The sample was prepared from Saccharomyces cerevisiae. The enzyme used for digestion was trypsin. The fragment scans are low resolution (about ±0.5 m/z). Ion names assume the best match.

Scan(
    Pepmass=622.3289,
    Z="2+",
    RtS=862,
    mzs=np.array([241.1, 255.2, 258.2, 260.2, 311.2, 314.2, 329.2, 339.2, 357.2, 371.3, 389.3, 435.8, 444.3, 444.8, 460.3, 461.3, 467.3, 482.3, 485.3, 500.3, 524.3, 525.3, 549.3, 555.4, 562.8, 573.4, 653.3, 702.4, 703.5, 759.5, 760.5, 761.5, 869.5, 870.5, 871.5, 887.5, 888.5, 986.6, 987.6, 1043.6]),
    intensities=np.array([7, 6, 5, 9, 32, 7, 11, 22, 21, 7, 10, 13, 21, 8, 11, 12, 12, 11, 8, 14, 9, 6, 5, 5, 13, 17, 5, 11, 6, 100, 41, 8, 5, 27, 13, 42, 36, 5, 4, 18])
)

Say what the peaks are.
260.2: y2 +IK
389.3: y3 +E
460.3: y4 +A
573.4: y5 +L
702.4: y6 +E
759.5: y7 +G
887.5: y8 +Q
444.3: y8^2
986.6: y9 +V
1043.6: y10 +G
258.2: b3 +EAG
357.2: b4 +V
485.3: b5 +Q
555.4: y5-H2O
869.5: y8-H2O
870.5: y8-NH3
241.1: b3-NH3
339.2: b4-H2O
467.3: b5-H2O
524.3: b6-H2O
653.3: b7-H2O
329.2: a4
703.5: y6+i
760.5: y7+i
871.5: y8-NH3+i

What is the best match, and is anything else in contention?
EAGVQGELAEIK (confidence 99%)

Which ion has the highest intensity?
The ion observed at m/z 759.5 is y7. It represents the last 7 residues (GELAEIK), charge 1+.